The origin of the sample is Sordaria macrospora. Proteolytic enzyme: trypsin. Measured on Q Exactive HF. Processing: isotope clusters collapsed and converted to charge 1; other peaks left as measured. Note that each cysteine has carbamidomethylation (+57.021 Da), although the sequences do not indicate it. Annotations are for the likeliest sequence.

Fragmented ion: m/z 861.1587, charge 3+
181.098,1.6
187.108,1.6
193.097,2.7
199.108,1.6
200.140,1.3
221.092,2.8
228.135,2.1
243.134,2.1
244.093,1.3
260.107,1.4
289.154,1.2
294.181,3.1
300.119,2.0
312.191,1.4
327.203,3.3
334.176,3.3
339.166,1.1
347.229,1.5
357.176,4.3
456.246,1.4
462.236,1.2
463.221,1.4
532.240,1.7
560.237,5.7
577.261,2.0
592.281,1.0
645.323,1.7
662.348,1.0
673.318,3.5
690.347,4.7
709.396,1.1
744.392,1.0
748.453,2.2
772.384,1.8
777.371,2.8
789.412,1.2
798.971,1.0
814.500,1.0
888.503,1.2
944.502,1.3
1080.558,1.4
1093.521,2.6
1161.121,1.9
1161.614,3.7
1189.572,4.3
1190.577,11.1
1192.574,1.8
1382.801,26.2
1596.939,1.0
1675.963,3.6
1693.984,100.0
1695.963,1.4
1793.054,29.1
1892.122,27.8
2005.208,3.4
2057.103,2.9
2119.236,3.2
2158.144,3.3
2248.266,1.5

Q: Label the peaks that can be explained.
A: 347.229 y_3 +SLK, 814.500 y_8, 1382.801 y_13, 748.453 y_14²⁺ +L, 1596.939 y_15 +T, 798.971 y_15²⁺, 1693.984 y_16 +P, 1793.054 y_17 +V, 1892.122 y_18 +V, 2005.208 y_19 +I, 2119.236 y_20 +N, 221.092 b_2 +GY, 334.176 b_3 +I, 463.221 b_4 +E, 577.261 b_5 +N, 690.347 b_6 +I, 789.412 b_7 +V, 1675.963 y_16-H2O, 560.237 b_5-NH3, 673.318 b_6-NH3, 772.384 b_7-NH3, 193.097 a_2, 662.348 a_6, 181.098 internal-PT-H2O, 187.108 internal-SV, 199.108 internal-PT, 200.140 internal-NI-CO, 228.135 internal-NI, 243.134 internal-IE, 244.093 internal-EN, 294.181 internal-PTL-H2O, 312.191 internal-PTL, 327.203 internal-NIV, 339.166 internal-IEN-H2O, 357.176 internal-IEN, 456.246 internal-ENIV

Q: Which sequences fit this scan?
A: GYIENIVVPTLPESVRPSVLASLK, secure, 99%

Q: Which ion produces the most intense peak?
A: m/z 1693.984, ion y_16, the last 16 residues (PTLPESVRPSVLASLK), charge 1+.

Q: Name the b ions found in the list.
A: b2, b3, b4, b5, b6 and b7.